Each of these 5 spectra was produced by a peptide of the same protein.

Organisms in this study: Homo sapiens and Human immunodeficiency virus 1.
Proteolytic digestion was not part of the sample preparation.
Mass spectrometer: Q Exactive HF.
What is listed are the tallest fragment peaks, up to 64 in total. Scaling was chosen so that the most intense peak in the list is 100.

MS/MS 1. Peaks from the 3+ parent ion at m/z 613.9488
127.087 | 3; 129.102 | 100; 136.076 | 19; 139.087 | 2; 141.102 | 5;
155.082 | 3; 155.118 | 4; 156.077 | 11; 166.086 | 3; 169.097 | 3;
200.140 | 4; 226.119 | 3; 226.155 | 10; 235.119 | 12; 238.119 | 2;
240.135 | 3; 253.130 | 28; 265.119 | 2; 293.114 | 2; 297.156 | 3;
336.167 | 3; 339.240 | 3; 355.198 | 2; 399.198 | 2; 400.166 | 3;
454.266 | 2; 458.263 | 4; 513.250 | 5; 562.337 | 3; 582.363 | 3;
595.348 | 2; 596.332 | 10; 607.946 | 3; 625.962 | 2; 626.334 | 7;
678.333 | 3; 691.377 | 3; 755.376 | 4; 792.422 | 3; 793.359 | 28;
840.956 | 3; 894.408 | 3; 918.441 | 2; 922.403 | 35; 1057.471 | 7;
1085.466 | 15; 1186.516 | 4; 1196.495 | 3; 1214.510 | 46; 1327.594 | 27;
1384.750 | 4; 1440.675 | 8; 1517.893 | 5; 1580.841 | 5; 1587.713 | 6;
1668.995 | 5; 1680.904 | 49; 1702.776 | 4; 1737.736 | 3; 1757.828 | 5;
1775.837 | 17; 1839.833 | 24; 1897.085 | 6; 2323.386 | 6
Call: HARSPEDEYELLM[+15.9949]PH
Posterior probability: 99%
Fragment assignments: y(1) +H 156.08 | y(2) +P 253.13 | y(3) +M[+15.9949] 400.17 | y(4) +L 513.25 | y(5) +L 626.33 | y(6) +E 755.38 | y(7) +Y 918.44 | y(14) 1702.78 | b(6) 678.33 | b(7) +D 793.36 | b(8) +E 922.40 | b(9) +Y 1085.47 | b(10) +E 1214.51 | b(11) +L 1327.59 | b(12) +L 1440.68 | b(13) +M[+15.9949] 1587.71 | y(2)-H2O 235.12 | y(3)-CH4SO 336.17 | y(5)-CH4SO 562.34 | y(6)-CH4SO 691.38 | b(10)-H2O 1196.50 | a(8) 894.41 | a(9) 1057.47 | a(10) 1186.52 | prec-H2O 3+ 607.95 | prec 1839.83 | internal EY-CO 265.12 | internal EY 293.11 | imm(Y) 136.08

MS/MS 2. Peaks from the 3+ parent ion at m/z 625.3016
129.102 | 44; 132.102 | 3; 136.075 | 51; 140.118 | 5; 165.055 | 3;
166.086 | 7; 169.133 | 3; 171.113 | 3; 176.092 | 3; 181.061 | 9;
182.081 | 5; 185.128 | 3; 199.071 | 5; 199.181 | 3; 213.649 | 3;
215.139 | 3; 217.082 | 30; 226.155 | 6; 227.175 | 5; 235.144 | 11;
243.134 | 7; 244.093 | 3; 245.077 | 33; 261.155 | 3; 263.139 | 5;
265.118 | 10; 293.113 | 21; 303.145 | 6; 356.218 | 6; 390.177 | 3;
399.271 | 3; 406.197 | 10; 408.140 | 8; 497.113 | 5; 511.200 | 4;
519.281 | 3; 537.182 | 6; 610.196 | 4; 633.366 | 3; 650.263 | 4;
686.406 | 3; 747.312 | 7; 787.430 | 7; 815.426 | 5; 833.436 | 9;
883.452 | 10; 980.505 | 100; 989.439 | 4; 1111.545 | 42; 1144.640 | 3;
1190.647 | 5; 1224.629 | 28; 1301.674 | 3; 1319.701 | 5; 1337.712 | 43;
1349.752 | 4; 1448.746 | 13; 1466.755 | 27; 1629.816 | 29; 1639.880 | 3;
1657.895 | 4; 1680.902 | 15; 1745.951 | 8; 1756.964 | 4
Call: DEYELLMPHRISSHF
Posterior probability: 99%
Fragment assignments: y(1) +F 166.09 | y(2) +H 303.15 | y(3) +S 390.18 | y(7) 883.45 | y(8) +P 980.51 | y(9) +M 1111.55 | y(10) +L 1224.63 | y(11) +L 1337.71 | y(12) +E 1466.76 | y(13) +Y 1629.82 | b(2) +DE 245.08 | b(3) +Y 408.14 | b(4) +E 537.18 | b(5) +L 650.26 | y(11)-H2O 1319.70 | y(12)-H2O 1448.75 | a(2) 217.08 | internal LL-CO 199.18 | internal EL-CO 215.14 | internal LL 227.18 | internal EL 243.13 | internal EY-CO 265.12 | internal EY 293.11 | internal ELL 356.22 | internal YEL 406.20 | internal YELL 519.28 | imm(Y) 136.08

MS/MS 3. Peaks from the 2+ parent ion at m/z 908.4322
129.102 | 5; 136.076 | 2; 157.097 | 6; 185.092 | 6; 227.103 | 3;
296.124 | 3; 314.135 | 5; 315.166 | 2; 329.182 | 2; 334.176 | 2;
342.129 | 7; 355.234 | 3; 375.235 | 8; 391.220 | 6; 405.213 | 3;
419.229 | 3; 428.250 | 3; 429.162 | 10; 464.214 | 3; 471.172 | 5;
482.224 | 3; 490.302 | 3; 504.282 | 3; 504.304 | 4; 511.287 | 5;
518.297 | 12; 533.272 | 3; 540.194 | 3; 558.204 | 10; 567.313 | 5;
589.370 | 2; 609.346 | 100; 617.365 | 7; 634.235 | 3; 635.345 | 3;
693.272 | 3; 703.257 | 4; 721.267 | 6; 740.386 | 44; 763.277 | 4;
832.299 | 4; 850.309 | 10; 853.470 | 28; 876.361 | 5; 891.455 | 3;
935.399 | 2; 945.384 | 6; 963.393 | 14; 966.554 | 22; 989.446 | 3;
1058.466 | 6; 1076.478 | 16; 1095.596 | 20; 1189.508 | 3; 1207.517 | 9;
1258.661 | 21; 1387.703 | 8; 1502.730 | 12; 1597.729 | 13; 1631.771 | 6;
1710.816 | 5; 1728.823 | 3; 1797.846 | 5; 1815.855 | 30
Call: SPEDEYELLMPHRIS
Posterior probability: 99%
Fragment assignments: y(3) +RIS 375.24 | y(5) +PH 609.35 | y(6) +M 740.39 | y(7) +L 853.47 | y(8) +L 966.55 | y(9) +E 1095.60 | y(10) +Y 1258.66 | y(11) +E 1387.70 | y(12) +D 1502.73 | y(13) +E 1631.77 | y(14) +P 1728.82 | b(2) +SP 185.09 | b(3) +E 314.14 | b(4) +D 429.16 | b(5) +E 558.20 | b(6) +Y 721.27 | b(7) +E 850.31 | b(8) +L 963.39 | b(9) +L 1076.48 | b(10) +M 1207.52 | b(13) +PHR 1597.73 | b(14) +I 1710.82 | b(3)-H2O 296.12 | b(5)-H2O 540.19 | b(6)-H2O 703.26 | b(7)-H2O 832.30 | b(8)-H2O 945.38 | b(9)-H2O 1058.47 | b(10)-H2O 1189.51 | a(2) 157.10 | a(6) 693.27 | a(8) 935.40 | prec 1815.86 | internal PE 227.10 | internal PED 342.13 | internal PHR 391.22 | internal PEDE 471.17 | internal PHRI 504.30 | internal PEDEY 634.24 | internal PEDEYE 763.28 | imm(Y) 136.08

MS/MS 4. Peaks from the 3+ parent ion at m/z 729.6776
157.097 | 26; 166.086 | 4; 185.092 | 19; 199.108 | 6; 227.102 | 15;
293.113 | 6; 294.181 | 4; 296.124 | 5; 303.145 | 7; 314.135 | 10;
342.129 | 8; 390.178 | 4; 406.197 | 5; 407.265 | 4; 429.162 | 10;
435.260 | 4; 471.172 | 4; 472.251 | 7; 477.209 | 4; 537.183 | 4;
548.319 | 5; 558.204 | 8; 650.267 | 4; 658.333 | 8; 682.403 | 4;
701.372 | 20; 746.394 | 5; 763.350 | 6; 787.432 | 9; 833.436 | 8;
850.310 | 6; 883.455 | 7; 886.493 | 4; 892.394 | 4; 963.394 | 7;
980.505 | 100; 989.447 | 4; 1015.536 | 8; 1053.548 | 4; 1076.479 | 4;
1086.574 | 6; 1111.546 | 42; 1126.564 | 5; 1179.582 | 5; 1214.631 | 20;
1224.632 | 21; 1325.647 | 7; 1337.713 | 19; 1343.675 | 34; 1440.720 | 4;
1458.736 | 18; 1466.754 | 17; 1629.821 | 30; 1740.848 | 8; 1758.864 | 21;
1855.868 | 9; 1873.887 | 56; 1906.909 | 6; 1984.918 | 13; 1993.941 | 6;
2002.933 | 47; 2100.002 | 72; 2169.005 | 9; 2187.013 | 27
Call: SPEDEYELLMPHRISSHF
Posterior probability: 99%
Fragment assignments: y(1) +F 166.09 | y(2) +H 303.15 | y(3) +S 390.18 | y(4) +S 477.21 | y(6) +RI 746.39 | y(7) +H 883.46 | y(8) +P 980.51 | y(9) +M 1111.55 | y(10) +L 1224.63 | y(11) +L 1337.71 | y(12) +E 1466.75 | y(13) +Y 1629.82 | y(14) +E 1758.86 | y(15) +D 1873.89 | y(16) +E 2002.93 | y(17) +P 2100.00 | b(2) +SP 185.09 | b(3) +E 314.14 | b(4) +D 429.16 | b(5) +E 558.20 | b(7) +YE 850.31 | b(8) +L 963.39 | b(9) +L 1076.48 | y(14)-H2O 1740.85 | y(15)-H2O 1855.87 | y(16)-H2O 1984.92 | b(3)-H2O 296.12 | a(2) 157.10 | prec 2187.01 | internal PE-CO 199.11 | internal PE 227.10 | internal EY 293.11 | internal PED 342.13 | internal YEL 406.20 | internal PEDE 471.17 | internal EDEY 537.18

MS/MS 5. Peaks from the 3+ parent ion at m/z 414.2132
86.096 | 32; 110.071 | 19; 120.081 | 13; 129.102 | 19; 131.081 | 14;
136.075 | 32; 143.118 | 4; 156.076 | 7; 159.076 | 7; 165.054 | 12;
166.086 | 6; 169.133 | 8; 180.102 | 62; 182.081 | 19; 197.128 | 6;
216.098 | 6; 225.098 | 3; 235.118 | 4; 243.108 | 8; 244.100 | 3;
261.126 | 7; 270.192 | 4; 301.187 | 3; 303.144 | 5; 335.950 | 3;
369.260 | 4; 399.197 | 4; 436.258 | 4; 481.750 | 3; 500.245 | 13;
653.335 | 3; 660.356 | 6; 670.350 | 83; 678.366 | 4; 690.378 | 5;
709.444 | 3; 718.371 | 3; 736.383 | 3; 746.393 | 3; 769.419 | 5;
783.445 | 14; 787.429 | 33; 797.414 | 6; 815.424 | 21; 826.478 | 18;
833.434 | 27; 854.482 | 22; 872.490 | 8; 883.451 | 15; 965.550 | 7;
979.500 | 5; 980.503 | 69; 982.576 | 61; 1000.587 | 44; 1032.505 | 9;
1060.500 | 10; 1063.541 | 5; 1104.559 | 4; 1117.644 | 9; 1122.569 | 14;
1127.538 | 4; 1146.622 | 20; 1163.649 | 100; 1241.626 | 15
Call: LM[+15.9949]PHRISSHF
Posterior probability: 99%
Fragment assignments: y(1) +F 166.09 | y(2) +H 303.14 | y(6) 746.39 | y(7) +H 883.45 | y(8) +P 980.50 | y(9) +M[+15.9949] 1127.54 | b(2) +LM[+15.9949] 261.13 | y(8)-H2O 2+ 481.75 | y(9)-CH4SO 1063.54 | b(2)-CH4SO 197.13 | internal PHRISS 678.37 | imm(L/I) 86.10 | imm(H) 110.07 | imm(F) 120.08

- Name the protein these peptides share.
  Germinal center-associated signaling and motility protein (GCSAM, Q8N6F7, Homo sapiens).

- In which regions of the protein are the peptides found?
  HARSPEDEYELLMPH (140-154), SPEDEYELLMPHRIS (143-157), SPEDEYELLMPHRISSHF (143-160), DEYELLMPHRISSHF (146-160), LMPHRISSHF (151-160).

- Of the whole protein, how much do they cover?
  In residues: 21 of 178, or 12%.